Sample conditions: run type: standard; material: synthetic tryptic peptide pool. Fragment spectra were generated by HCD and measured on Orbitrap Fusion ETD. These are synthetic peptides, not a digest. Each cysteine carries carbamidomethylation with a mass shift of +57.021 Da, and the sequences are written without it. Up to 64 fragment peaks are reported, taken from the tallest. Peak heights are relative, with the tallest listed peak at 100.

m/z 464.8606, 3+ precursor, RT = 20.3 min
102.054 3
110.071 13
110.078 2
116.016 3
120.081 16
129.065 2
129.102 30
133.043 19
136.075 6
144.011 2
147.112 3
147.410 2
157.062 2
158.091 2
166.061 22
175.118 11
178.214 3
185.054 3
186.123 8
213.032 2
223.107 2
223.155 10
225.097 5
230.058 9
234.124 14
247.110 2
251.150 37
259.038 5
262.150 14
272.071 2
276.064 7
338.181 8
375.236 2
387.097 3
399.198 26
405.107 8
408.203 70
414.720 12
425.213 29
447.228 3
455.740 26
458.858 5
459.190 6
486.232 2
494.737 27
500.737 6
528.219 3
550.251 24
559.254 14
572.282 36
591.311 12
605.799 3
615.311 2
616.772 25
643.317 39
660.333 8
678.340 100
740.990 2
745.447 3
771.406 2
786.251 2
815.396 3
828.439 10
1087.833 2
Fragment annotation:
102.054	E immonium
120.081	F immonium
133.043	a1
136.075	Y immonium
158.091	y1-NH3
175.118	y1
186.123	int. GK
276.064	b2
338.181	y2
387.097	b3-H2O
405.107	b3
414.720	y7(2+)
425.213	y3
458.858	precursor-H2O(3+)
459.190	precursor-NH3(3+)
494.737	y8(2+)
550.251	y9-H2O(2+)
559.254	y9(2+)
572.282	y4
616.772	y10(2+)
643.317	y5
771.406	y6
828.439	y7
Rank 1: CDECGKAFSYR
P(correct): 99%
Also possible: n/a
Molecular formula: C57H85N17O20S2
Calculated monoisotopic mass: 1391.5598 Da
Mass error: +0.1 ppm
Explained intensity: 41%
Bond coverage: 10 of 10
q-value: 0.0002
Measured neutral mass: 1391.560 Da